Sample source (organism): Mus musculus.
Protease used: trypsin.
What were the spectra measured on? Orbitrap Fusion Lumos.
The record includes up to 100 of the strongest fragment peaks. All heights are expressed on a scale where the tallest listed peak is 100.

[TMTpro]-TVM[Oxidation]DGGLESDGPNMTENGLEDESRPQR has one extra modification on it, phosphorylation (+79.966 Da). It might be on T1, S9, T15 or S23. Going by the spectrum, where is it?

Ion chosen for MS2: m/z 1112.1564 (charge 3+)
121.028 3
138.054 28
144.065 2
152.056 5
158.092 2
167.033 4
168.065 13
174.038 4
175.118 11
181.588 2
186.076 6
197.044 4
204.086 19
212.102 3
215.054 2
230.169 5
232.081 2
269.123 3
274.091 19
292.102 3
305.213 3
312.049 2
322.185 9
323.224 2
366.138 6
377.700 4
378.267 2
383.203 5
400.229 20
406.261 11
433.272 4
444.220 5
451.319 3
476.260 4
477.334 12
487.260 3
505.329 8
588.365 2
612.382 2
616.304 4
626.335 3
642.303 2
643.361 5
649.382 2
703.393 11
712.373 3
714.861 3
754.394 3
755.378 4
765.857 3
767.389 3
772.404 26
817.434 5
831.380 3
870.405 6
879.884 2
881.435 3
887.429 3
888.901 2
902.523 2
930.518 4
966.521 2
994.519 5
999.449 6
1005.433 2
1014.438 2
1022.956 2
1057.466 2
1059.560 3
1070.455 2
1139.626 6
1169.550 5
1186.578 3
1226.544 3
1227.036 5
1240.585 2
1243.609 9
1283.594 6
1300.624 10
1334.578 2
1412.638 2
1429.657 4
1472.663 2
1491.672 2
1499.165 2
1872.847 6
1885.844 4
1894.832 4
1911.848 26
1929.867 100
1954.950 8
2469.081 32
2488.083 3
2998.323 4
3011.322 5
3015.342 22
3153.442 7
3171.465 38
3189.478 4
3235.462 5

S9 is the site: [TMTpro]-TVM[Oxidation]DGGLES[Phospho]DGPNMTENGLEDESRPQR. There is a fit between y14++ at 831.380, y16 at 1872.847 and y17 at 1929.867 and S9, and none between y14++ at 831.380, y16 at 1872.847 and y17 at 1929.867 and T15. The modification must be on S9, not on T1, to fit b1 at 406.261, b2 at 505.329 and b7 at 994.519. A modification at S9 accounts for y6 at 772.404, y11 at 1300.624 and y17 at 1929.867, whereas one at S23 does not.

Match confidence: 0.99
Matched peaks:
1929.867: y17
1911.848: y17-H2O
772.404: y6
400.229: y3
477.334: a2
175.118: y1
406.261: b1
703.393: b4-CH4SO
1300.624: y11
322.185: y5++
505.329: b2
1283.594: y11-NH3
999.449: y8-NH3
870.405: y7-NH3
1872.847: y16
817.434: b6-CH4SO
444.220: y7++
643.361: y5
1169.550: y10-NH3
383.203: y3-NH3
994.519: b7
377.700: y6-H2O++
1429.657: y12
755.378: y6-NH3
930.518: b7-CH4SO
626.335: y5-NH3
767.389: b4
212.102: int PN
305.213: intact tag
1059.560: b8-CH4SO
831.380: y14++
881.435: b6
269.123: int GPN
765.857: y13++
887.429: y7
1186.578: y10
754.394: y6-H2O
378.267: a1
588.365: b3-CH4SO
1057.466: y19-H3PO4++
879.884: y15-NH3++
1022.956: y18++
642.303: y11-NH3++
1014.438: y18-NH3++
1412.638: y12-NH3
158.092: y1-NH3
966.521: a7